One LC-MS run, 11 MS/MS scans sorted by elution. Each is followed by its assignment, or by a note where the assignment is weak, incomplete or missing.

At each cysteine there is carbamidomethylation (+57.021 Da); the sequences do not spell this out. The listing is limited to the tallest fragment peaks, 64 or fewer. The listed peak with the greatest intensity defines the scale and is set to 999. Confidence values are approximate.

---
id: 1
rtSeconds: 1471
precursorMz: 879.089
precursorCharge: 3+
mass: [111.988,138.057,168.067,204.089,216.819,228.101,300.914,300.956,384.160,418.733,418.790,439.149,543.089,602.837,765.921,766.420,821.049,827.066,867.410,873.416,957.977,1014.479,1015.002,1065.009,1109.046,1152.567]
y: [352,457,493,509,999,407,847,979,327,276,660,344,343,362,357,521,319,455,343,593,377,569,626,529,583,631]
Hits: no confident match

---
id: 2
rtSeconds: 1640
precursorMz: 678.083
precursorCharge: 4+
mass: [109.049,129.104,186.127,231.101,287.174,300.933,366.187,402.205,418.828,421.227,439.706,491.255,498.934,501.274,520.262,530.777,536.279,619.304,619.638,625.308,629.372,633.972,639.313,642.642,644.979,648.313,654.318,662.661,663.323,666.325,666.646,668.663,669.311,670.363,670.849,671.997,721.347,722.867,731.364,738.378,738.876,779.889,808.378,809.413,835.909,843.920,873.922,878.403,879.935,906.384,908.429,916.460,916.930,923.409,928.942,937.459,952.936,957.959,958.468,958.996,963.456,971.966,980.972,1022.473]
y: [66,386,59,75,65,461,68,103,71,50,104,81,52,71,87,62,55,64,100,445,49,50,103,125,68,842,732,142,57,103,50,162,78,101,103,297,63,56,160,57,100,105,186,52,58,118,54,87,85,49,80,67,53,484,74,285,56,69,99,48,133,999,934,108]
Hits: no reliable match

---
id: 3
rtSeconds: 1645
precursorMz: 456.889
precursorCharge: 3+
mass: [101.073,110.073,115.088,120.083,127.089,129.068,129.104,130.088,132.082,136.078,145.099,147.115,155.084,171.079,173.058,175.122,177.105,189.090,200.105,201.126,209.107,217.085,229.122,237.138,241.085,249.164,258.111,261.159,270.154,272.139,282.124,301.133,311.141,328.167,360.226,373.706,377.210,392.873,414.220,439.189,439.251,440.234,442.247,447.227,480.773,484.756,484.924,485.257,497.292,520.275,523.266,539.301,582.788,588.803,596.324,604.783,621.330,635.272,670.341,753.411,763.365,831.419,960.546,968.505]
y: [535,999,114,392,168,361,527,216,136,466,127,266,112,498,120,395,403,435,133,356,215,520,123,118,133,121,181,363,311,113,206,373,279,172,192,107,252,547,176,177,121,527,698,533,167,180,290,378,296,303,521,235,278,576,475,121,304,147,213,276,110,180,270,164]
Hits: no peptide assigned

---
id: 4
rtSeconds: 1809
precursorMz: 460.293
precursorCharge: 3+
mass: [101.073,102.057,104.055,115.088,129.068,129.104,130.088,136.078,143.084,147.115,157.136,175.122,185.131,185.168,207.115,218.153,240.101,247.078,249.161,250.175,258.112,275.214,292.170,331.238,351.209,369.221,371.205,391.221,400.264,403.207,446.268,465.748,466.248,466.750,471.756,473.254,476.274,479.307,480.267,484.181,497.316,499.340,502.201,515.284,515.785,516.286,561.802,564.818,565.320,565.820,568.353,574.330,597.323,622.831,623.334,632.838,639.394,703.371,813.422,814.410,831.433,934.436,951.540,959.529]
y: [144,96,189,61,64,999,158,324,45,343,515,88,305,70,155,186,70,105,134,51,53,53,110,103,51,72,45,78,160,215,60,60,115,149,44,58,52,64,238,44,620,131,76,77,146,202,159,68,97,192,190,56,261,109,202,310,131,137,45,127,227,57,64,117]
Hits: {"KKLIEQAAPPGVK": "90%"}
Annotated peaks: y1 147.115 | y4 400.264 | y5 497.316 | y5 2+ 249.161 | y6 568.353 | y7 639.394 | b2 2+ 129.104 | y1-NH3 130.088 | internal-PPGV 351.209 | imm(Q) 101.073 | imm(E) 102.057
Likely co-fragmented peptide: LAAYKQEQDIAK, charge 3, m/z 459.92; its peaks: b2 185.131 | y2 218.153 | y3 331.238 | y4 446.268 | y5 574.330 | y6 703.371 | y7 831.433 | y8 959.529

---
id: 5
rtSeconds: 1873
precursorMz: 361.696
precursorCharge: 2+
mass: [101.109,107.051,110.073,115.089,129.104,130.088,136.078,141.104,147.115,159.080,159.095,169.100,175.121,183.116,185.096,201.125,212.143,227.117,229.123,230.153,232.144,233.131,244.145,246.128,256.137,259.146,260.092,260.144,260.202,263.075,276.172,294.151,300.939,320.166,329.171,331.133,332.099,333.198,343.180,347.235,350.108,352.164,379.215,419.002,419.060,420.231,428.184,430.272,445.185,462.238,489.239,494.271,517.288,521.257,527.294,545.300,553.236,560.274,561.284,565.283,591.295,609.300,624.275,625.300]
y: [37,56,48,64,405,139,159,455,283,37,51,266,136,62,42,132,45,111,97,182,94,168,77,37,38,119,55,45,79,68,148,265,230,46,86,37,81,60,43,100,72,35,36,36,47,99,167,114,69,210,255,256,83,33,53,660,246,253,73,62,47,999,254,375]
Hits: not identified

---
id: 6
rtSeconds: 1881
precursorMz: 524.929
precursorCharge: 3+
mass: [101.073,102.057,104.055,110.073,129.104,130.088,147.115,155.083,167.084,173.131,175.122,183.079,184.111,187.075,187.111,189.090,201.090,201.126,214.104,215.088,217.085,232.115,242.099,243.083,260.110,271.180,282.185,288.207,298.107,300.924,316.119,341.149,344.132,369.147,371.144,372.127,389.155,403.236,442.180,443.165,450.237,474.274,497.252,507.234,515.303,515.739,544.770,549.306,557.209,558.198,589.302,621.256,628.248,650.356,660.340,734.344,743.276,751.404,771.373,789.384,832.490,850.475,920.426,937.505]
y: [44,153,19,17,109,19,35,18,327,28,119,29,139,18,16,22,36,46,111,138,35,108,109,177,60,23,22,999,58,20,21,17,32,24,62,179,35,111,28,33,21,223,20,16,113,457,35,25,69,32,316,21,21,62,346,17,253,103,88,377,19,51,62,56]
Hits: {"QADAVPEKISDEDR": "35%", "other": "65%"}
Annotated peaks: y1 175.122 | y5 621.256 | y6 734.344 | y9 2+ 544.770 | y3-H2O 2+ 201.090 | b2-NH3 183.079 | b3-NH3 298.107 | b4-NH3 369.147 | a1 101.073

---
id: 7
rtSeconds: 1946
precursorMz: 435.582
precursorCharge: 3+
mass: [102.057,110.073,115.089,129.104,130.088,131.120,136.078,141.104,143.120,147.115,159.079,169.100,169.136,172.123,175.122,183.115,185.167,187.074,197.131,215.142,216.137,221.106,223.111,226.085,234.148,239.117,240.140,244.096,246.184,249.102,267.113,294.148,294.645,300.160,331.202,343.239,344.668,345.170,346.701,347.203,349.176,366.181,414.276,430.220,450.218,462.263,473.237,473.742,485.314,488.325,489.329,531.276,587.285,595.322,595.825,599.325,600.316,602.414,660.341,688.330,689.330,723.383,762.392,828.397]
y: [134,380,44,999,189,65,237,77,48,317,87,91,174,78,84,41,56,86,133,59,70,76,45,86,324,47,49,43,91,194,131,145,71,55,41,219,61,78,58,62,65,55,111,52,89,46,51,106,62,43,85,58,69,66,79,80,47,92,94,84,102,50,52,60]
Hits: unassigned

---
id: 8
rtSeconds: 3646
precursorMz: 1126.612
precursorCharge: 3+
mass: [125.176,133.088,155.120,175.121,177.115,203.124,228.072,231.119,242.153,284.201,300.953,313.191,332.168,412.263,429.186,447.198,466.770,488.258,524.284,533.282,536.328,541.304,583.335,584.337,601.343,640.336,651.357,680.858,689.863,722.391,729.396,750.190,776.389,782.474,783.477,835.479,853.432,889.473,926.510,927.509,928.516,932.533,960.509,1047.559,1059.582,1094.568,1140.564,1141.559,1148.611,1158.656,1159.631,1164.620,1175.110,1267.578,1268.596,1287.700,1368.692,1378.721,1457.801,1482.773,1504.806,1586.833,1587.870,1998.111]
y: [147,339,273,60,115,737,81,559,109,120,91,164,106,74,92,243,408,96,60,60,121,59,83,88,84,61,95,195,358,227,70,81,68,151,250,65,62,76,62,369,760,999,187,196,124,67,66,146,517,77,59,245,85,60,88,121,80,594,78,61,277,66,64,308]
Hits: none found

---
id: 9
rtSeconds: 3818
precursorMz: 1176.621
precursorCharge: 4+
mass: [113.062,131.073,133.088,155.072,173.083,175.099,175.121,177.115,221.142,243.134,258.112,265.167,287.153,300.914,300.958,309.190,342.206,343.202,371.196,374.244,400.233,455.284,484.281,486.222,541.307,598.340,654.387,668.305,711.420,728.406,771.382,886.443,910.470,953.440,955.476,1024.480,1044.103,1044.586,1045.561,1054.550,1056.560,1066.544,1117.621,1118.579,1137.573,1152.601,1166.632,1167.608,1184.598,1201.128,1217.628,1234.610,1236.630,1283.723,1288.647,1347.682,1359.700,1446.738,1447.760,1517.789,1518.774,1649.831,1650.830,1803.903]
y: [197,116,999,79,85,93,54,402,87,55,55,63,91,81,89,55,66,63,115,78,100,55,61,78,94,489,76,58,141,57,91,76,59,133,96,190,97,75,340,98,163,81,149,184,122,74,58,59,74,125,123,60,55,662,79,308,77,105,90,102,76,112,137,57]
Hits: none found

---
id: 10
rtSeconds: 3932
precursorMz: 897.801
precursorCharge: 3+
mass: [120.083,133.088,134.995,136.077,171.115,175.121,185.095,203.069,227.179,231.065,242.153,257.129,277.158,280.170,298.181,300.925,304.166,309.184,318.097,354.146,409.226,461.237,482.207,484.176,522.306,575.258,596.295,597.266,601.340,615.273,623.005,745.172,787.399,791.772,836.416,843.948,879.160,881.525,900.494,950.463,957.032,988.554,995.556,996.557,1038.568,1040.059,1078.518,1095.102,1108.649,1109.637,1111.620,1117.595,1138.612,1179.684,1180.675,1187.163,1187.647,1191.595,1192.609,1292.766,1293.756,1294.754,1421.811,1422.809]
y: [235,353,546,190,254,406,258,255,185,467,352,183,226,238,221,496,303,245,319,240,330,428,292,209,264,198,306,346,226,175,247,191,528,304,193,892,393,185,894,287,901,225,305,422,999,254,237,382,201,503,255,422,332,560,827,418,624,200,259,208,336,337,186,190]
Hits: not identified

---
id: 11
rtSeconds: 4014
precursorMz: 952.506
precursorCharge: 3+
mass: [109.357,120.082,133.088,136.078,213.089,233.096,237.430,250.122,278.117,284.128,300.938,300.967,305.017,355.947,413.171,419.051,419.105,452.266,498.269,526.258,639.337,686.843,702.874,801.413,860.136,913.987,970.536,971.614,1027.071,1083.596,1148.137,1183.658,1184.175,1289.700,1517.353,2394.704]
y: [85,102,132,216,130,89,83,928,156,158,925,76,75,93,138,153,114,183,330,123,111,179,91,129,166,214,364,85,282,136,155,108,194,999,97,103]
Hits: {"NYPDAELIILLIDERPEEVTDIER": "90%"}
Annotated peaks: y11 2+ 686.843 | y15 2+ 913.987 | y16 2+ 970.536 | y17 2+ 1027.071 | y19 2+ 1148.137 | y20 2+ 1183.658 | y22 2+ 1289.700 | y22 3+ 860.136 | b2 278.117 | a2 250.122 | internal-PD 213.089 | internal-PDA 284.128 | internal-PDAE 413.171 | internal-PDAEL 526.258 | internal-PDAELI 639.337 | imm(Y) 136.078

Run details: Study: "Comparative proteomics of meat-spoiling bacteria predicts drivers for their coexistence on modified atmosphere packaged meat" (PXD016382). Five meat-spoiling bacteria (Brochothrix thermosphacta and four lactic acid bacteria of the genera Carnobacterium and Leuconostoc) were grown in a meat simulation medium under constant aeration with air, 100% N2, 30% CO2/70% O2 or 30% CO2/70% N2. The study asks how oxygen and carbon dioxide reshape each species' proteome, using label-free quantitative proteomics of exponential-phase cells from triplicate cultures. The sample: material: bacterial cells; medium: meat simulation medium; time: exponential growth phase. Proteolysis: trypsin. Tandem mass spectra were obtained on Q Exactive HF-X by means of HCD fragmentation.